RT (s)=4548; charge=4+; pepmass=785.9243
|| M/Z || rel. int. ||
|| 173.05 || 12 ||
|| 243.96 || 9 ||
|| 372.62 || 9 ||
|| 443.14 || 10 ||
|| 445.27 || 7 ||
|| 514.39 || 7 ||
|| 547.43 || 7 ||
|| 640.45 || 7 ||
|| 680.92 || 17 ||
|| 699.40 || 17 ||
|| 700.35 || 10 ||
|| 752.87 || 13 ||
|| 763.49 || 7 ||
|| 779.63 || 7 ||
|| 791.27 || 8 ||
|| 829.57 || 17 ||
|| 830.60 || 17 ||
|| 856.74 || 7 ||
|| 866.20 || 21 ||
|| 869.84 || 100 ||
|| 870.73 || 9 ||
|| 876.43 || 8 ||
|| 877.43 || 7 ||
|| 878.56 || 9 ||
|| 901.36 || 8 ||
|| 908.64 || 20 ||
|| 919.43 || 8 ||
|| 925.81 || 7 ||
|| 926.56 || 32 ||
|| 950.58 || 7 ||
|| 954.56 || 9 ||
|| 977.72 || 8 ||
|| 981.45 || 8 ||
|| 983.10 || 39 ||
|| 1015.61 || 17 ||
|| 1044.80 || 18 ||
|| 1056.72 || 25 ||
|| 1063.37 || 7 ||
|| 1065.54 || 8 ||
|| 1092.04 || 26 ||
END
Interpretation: YAVDDVQYVDEIASVLTSQK(+8)PSVLLTLR(+10), probability 90%
Calculated monoisotopic mass: 3139.6772 Da
Mass error: -2.9 ppm
Protein match: Xaa-Pro dipeptidase (PEPD, P12955)
Protein's organism: Homo sapiens
Ion assignments:
  926.56 a8
  866.20 y16++
  908.64 y8
  1044.80 y9 or y19++
  680.92 y12++
  954.56 b8
  791.27 b7
  763.49 a7

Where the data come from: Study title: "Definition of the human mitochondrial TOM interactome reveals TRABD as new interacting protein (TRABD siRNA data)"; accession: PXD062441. The sample is from Homo sapiens. The study maps the human mitochondrial TOM complex interactome and identifies TRABD as a new interactor. In this dataset, HEK293 cells were treated with TRABD siRNA or non-targeting siRNA, SILAC labelled, and lysates were mixed to measure the effect of TRABD knockdown on the cellular proteome, in four biological replicates with a label switch. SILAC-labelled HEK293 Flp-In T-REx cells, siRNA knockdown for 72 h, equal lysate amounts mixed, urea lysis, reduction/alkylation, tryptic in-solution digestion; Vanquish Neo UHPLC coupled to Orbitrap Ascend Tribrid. The sample: strain: HEK293 Flp-In T-REx; material: whole cell lysate; medium: SILAC DMEM high glucose with 10% dialyzed FBS; time: 72 h after siRNA transfection; silac mix: TRABD siRNA versus non-targeting siRNA. The digesting enzyme was trypsin. MS instrument: Orbitrap Ascend | fragmentation: HCD. Fragments were measured at unit resolution, so match them within 0.5 m/z.